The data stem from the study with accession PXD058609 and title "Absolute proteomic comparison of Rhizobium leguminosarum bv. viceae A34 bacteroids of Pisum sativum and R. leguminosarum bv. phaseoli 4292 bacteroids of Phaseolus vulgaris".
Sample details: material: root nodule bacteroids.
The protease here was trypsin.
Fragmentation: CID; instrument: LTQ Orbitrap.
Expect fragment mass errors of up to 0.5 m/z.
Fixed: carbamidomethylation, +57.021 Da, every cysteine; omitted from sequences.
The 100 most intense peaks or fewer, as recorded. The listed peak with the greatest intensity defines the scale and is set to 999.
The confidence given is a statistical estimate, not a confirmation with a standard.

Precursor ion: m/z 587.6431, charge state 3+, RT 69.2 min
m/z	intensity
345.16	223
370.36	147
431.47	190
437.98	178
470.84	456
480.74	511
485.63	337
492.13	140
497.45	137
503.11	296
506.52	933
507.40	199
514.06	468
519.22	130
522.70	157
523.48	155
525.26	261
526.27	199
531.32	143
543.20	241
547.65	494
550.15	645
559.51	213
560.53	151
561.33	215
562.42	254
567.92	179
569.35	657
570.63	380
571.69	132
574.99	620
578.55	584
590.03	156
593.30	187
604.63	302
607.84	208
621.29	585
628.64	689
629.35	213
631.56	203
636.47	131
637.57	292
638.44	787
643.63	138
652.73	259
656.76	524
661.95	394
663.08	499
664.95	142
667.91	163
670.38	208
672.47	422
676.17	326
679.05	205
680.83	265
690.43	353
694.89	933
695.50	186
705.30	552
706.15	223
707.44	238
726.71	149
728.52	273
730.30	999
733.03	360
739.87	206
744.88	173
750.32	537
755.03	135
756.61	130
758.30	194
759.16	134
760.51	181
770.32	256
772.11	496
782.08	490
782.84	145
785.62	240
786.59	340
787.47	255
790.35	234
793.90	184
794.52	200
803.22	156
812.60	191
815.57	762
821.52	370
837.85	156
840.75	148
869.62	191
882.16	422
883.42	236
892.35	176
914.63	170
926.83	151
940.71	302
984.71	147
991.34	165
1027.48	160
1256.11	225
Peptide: MGLALNRLAAEDPSFR
Conf.: almost certain, 99%
Modifications: none
Formula: C76H125N23O23S
Precursor mass error: +2.0 ppm
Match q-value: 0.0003
Protein: Elongation factor G (fusA, B5ZYT2)
Location: 428-443
Ions assigned: b9(2+) = 470.84; b10(2+) = 506.52; b11(2+) = 570.63; y5 = 621.29; b12(2+) = 628.64; y11(2+) = 638.44; y12(2+) = 694.89; y13(2+) = 730.30; y6 = 750.32; b15(2+) = 793.90; y15(2+) = 815.57; y7 = 821.52; b8 = 869.62; y8 = 892.35; b9 = 940.71